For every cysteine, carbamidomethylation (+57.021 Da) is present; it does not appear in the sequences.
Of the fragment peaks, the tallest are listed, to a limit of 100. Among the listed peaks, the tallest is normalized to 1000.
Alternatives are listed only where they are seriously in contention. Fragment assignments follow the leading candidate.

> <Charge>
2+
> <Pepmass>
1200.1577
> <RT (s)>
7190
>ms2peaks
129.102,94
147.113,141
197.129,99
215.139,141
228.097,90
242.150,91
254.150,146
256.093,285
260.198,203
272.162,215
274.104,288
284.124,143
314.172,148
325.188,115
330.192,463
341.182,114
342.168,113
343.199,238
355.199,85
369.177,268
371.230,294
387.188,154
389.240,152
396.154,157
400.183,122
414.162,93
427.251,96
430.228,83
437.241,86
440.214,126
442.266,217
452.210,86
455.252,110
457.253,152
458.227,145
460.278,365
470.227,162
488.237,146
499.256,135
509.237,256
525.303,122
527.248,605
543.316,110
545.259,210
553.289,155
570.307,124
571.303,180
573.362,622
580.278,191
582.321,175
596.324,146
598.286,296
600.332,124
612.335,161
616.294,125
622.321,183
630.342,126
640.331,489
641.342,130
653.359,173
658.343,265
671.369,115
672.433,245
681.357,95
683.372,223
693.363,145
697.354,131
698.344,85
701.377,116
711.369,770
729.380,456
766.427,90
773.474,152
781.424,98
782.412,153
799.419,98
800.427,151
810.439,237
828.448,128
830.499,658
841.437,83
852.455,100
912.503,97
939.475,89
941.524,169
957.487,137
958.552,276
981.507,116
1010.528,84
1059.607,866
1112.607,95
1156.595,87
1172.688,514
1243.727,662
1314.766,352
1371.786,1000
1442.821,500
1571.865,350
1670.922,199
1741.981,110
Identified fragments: 147.113 (y1), 260.198 (y2), 389.240 (y3), 460.278 (y4), 573.362 (y5), 672.433 (y6), 773.474 (y7), 830.499 (y8), 958.552 (y9), 1059.607 (y10), 1172.688 (y11), 1243.727 (y12), 1314.766 (y13), 1371.786 (y14), 1442.821 (y15), 1571.865 (y16), 1670.922 (y17), 1741.981 (y18), 274.104 (b3), 387.188 (b4), 488.237 (b5), 545.259 (b6), 658.343 (b7), 729.380 (b8), 828.448 (b9), 957.487 (b10), 1156.595 (b13), 129.102 (y1-H2O), 371.230 (y3-H2O), 442.266 (y4-H2O), 941.524 (y9-NH3), 256.093 (b3-H2O), 369.177 (b4-H2O), 470.227 (b5-H2O), 527.248 (b6-H2O), 640.331 (b7-H2O), 711.369 (b8-H2O), 810.439 (b9-H2O), 939.475 (b10-H2O), 1010.528 (b11-H2O), 630.342 (a7), 197.129 (internal-TI-H2O), 215.139 (internal-TI), 242.150 (internal-GLA), 254.150 (internal-GTI-H2O), 272.162 (internal-GTI), 314.172 (internal-LAE), 325.188 (internal-ITQ-H2O), 343.199 (internal-ITQ)
Match: DGTITGLAVEAGAAITQGTVLAEIK [very strong, 99%]
Protein: Biotin-dependent acyl-coenzyme A carboxylase alpha3 subunit (accA3, P96890) | Species: Mycobacterium tuberculosis

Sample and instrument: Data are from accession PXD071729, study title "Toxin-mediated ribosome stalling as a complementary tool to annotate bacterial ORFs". Sampled organism(s): Mycobacterium tuberculosis H37Rv. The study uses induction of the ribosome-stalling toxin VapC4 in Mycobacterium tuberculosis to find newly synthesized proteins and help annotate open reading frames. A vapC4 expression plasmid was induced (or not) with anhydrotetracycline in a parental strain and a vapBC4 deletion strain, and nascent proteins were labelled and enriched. enzyme=trypsin. Measurements were performed with Orbitrap Eclipse as the instrument.